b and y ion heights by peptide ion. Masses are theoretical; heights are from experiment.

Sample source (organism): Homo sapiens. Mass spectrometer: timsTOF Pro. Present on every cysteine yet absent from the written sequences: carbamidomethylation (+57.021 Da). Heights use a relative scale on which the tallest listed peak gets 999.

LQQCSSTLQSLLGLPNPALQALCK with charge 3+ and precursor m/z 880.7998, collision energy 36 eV
242.150, 219 b2
370.208, 323 b3
450.752, 599 y8 2+
491.265, 476 y4
556.300, 999 y10 2+
612.842, 590 y11 2+
617.271, 742 b5
619.323, 590 y5
697.895, 675 y13 2+
704.303, 295 b6
805.351, 219 b7
861.982, 457 y16 2+
900.497, 342 y8
918.435, 219 b8
1046.494, 257 b9
1111.593, 247 y10
1133.526, 209 b10
1281.698, 523 y12

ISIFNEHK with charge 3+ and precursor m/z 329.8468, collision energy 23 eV
284.172, 66 y2
337.666, 457 y5 2+
413.214, 185 y3
527.257, 476 y4
674.326, 999 y5
787.410, 457 y6

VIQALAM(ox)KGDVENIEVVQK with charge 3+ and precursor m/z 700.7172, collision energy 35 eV
213.160, 447 b2
275.171, 280 y2
341.218, 204 b3
358.221, 636 y6 2+
374.240, 416 y3
412.255, 696 b4
473.308, 409 y4
525.340, 303 b5
596.377, 204 b6
602.351, 999 y5
679.370, 659 y12 2+
693.358, 454 b13 2+
715.435, 492 y6
743.412, 439 b7
749.900, 288 b14 2+
788.406, 628 y14 2+
829.478, 522 y7
844.948, 280 y15 2+
880.467, 363 y16 2+
913.490, 371 b17 2+
944.496, 605 y17 2+
958.520, 303 y8
1001.038, 515 y18 2+
1043.555, 333 b10
1057.589, 174 y9
1172.616, 303 y10
1229.637, 333 y11

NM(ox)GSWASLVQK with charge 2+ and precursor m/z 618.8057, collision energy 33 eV
262.086, 895 b2
275.171, 443 y2
319.107, 801 b3
374.240, 659 y3
406.139, 245 b4
487.324, 961 y4
574.356, 877 y5
645.393, 999 y6
663.255, 519 b6
750.288, 254 b7
831.472, 801 y7
863.372, 113 b8
918.504, 481 y8
975.526, 519 y9
1122.561, 94 y10

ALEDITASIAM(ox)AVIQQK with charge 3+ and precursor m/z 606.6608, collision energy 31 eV
275.171, 374 y2
314.171, 556 b3
403.230, 539 y3
429.198, 678 b4
516.314, 999 y4
588.326, 434 y11 2+
615.382, 547 y5
643.330, 495 b6
686.420, 643 y6
801.399, 391 b8
817.427, 408 y15 2+
833.455, 443 y7
904.492, 391 y8
914.483, 382 b9
985.520, 226 b10
1017.576, 460 y9
1104.608, 191 y10
1175.645, 87 y11
1276.693, 174 y12

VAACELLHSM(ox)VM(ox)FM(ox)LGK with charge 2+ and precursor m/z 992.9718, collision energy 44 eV
204.134, 999 y2
317.218, 815 y3
464.254, 618 y4
531.223, 999 b5
611.322, 631 y5
644.307, 276 b6
757.391, 631 b7
758.358, 736 y6
857.426, 789 y7
894.450, 880 b8
981.482, 973 b9
1091.493, 513 y9
1128.518, 486 b10
1227.586, 526 b11
1228.552, 486 y10

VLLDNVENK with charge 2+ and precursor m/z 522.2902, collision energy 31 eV
213.160, 202 b2
261.156, 405 y2
326.244, 233 b3
390.198, 282 y3
489.267, 726 y4
555.314, 471 b5
603.310, 651 y5
654.382, 114 b6
718.337, 999 y6
831.421, 968 y7
944.505, 502 y8

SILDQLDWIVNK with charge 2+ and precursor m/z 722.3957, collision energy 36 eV
201.123, 473 b2
261.156, 742 y2
314.207, 466 b3
360.224, 895 y3
429.234, 593 b4
473.308, 999 y4
557.293, 164 b5
659.388, 716 y5
670.377, 354 b6
774.414, 794 y6
785.404, 388 b7
887.499, 939 y7
971.483, 112 b8
1015.557, 320 y8
1084.567, 183 b9
1130.584, 604 y9
1183.636, 37 b10
1243.668, 354 y10

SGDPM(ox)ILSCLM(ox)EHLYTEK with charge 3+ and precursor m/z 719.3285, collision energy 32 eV
260.088, 265 b3
276.155, 242 y2
357.140, 593 b4
377.203, 94 y3
504.176, 554 b5
533.747, 515 y8 2+
540.266, 273 y4
617.260, 578 b6
653.350, 219 y5
670.305, 304 y10 2+
713.821, 304 y11 2+
730.344, 460 b7
770.363, 460 y12 2+
790.409, 156 y6
826.905, 484 y13 2+
900.422, 999 y14 2+
919.452, 406 y7
940.915, 421 b16 2+
948.949, 632 y15 2+
977.407, 234 b9
1005.436, 398 b17 2+
1034.973, 695 y17 2+
1179.571, 164 y9

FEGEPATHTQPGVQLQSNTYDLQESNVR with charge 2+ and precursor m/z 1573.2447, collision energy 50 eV
604.305, 508 y5
732.320, 884 b7
845.448, 459 y7
960.474, 999 y8
970.427, 213 b9

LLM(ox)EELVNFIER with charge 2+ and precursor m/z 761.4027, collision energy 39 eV
227.175, 619 b2
304.162, 577 y2
374.211, 303 b3
417.246, 571 y3
503.253, 256 b4
564.314, 606 y4
632.296, 613 b5
678.357, 999 y5
745.380, 268 b6
777.425, 660 y6
844.448, 71 b7
890.509, 714 y7
958.491, 202 b8
1019.552, 226 y8
1105.560, 131 b9
1148.595, 500 y9
1295.630, 131 y10

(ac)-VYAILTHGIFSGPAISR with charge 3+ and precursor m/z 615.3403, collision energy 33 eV
262.151, 293 y2
305.150, 999 b2
375.235, 333 y3
376.187, 264 b3
417.727, 293 y8 2+
446.272, 207 y4
449.245, 396 b8 2+
489.271, 385 b4
543.325, 333 y5
571.309, 551 y11 2+
600.346, 373 y6
602.355, 264 b5
621.833, 792 y12 2+
622.837, 580 b11 2+
678.375, 660 y13 2+
687.378, 672 y7
703.403, 121 b6
734.917, 890 y14 2+
735.393, 597 b14 2+
770.436, 425 y15 2+
834.447, 609 y8
835.451, 218 b16 2+
851.967, 436 y16 2+
897.483, 138 b8
947.531, 161 y9
1004.552, 448 y10
1010.567, 138 b9
1141.611, 333 y11
1242.659, 258 y12
1301.689, 247 b12

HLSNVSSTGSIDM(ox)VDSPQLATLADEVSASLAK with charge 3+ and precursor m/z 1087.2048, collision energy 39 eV
331.234, 423 y3
418.266, 711 y4
489.303, 384 y5
551.294, 759 b5
576.335, 999 y6
599.789, 692 b12 2+
602.825, 720 y12 2+
638.326, 346 b6
638.343, 490 y13 2+
673.306, 557 b13 2+
675.404, 788 y7
694.885, 711 y14 2+
722.840, 500 b14 2+
725.358, 240 b7
780.354, 442 b15 2+
804.446, 538 y8
807.441, 375 y16 2+
823.870, 538 b16 2+
826.405, 432 b8
872.396, 336 b17 2+
883.427, 394 b9
919.473, 730 y9
936.426, 279 b18 2+
958.005, 730 y19 2+
990.510, 403 y10
992.968, 672 b19 2+
1028.486, 605 b20 2+
1083.543, 250 b11
1103.594, 269 y11
1171.071, 202 b23 2+
1198.570, 471 b12
1204.642, 451 y12
1217.604, 519 y24 2+
1228.584, 557 b24 2+
1275.679, 346 y13
1342.640, 413 b26 2+
1345.605, 423 b13

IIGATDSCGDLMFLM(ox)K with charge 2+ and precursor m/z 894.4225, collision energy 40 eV
227.175, 182 b2
284.197, 405 b3
294.148, 248 y2
355.234, 570 b4
407.232, 595 y3
456.282, 322 b5
554.301, 710 y4
571.309, 503 b6
658.341, 124 b7
685.341, 405 y5
798.425, 595 y6
818.371, 454 b8
875.393, 380 b9
913.452, 413 y7
970.474, 999 y8
990.420, 405 b10
1103.504, 330 b11
1130.504, 363 y9
1217.536, 487 y10
1234.544, 239 b12
1332.563, 173 y11
1433.611, 83 y12
1561.670, 347 y14